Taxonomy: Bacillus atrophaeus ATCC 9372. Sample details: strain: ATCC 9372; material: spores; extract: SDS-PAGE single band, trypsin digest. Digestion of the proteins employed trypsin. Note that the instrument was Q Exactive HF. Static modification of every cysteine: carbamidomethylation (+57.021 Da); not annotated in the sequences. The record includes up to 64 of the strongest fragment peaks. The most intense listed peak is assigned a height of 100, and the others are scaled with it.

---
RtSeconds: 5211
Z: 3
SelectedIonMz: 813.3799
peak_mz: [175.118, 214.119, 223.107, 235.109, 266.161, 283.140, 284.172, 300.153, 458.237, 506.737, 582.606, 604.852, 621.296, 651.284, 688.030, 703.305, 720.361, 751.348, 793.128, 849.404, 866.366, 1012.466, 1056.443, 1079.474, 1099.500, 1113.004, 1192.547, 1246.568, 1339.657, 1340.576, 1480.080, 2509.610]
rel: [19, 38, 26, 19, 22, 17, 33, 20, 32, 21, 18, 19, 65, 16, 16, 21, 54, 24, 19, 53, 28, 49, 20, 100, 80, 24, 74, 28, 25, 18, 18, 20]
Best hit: GGVIDAQHDGELFSYEVYSSHK [90%]
Mods: none
Formula: C108H156N28O37
Precursor mass error: -0.3 ppm
Explained intensity: 67%
Bonds covered: 10 of 21
From protein: GerA germination receptor protein (BATR1942_14455, A0ABM5M118)
Position in protein: 233-254
Precursor neutral mass: 2437.118 Da
Fragment annotation: y2 284.172, y4 458.237, y5 621.296, y6 720.361, y7 849.404, y8 1012.466, y8++ 506.737, y9 1099.500, y10 1246.568, y19++ 1113.004, b3 214.119, b11 1079.474, b12 1192.547, y2-H2O 266.161, internal IDA 300.153